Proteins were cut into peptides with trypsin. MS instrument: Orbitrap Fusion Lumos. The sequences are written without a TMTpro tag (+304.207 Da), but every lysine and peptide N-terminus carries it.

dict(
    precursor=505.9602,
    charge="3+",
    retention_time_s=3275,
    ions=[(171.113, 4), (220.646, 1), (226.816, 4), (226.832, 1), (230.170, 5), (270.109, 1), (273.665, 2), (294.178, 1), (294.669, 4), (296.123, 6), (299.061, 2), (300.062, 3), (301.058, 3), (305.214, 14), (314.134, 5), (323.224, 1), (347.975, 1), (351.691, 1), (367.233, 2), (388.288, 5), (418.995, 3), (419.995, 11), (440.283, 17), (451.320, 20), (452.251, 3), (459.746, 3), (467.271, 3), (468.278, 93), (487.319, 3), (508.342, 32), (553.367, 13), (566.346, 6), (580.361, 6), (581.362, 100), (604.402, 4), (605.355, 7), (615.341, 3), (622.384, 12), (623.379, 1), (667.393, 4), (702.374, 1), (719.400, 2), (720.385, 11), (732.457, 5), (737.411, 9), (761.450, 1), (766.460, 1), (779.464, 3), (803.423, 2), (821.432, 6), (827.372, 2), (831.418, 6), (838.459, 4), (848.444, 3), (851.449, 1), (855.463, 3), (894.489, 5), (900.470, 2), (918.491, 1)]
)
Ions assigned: 451.32 y1 +K | 508.34 y2 +G | 622.38 y3 +N | 737.41 y4 +D | 838.46 y5 +T | 468.28 b1 +Y | 581.36 b2 +L | 779.46 b4 +PT | 894.49 b5 +D | 605.36 y3-NH3 | 719.40 y4-H2O | 720.39 y4-NH3 | 821.43 y5-NH3 | 918.49 y6-NH3 | 459.75 y6-NH3++ | 761.45 b4-H2O | 440.28 a1 | 553.37 a2 | 296.12 internal PTD-H2O | 314.13 internal PTD | 305.21 cleaved tag
Shortlist:
1) YLPTDNGK | very high
Monoisotopic mass: 1514.8590 Da
Intensity explained: 76%
Backbone bonds with an ion: 7 of 7
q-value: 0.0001
Residues whose order the peaks leave open: none